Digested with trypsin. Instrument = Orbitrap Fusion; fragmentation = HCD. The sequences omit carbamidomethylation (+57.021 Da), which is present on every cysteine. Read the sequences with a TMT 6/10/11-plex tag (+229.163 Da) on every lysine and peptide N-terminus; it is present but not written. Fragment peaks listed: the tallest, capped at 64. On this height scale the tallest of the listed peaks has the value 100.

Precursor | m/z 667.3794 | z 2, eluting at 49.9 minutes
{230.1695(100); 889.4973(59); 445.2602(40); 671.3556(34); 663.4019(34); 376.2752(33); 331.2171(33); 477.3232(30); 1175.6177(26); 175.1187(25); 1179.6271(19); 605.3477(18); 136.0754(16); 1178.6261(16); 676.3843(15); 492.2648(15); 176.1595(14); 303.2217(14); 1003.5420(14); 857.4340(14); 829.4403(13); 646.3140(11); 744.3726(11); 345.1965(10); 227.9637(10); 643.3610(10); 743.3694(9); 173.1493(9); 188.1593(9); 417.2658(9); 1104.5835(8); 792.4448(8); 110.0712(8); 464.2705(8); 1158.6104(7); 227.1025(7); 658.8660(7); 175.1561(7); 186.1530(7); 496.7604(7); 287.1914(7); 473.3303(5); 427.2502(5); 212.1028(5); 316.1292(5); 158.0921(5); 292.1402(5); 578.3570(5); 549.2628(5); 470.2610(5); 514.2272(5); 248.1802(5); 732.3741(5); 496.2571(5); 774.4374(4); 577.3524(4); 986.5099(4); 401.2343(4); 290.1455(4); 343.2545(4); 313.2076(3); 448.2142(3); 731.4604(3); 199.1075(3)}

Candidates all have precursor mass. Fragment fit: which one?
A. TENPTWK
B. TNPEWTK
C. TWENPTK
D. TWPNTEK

B; TNPEWTK. b and y ions with a match: 5 for A, 10 for B, 5 for C and 4 for D.

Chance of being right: 99%
Explained peaks: 199.11 is int(PE-CO), 212.10 is int(NP), 227.10 is int(PE), 230.17 is tag ion, 303.22 is a1, 316.13 is int(EW), 331.22 is b1, 376.28 is y1, 417.27 is a2, 427.25 is b2-H2O, 445.26 is b2, 477.32 is y2, 514.23 is int(PEWT), 643.36 is a4, 658.87 is parent-NH3 2+, 663.40 is y3, 671.36 is b4, 774.44 is y4-H2O, 792.44 is y4, 829.44 is a5, 857.43 is b5, 889.50 is y5, 986.51 is y6-NH3, 1003.54 is y6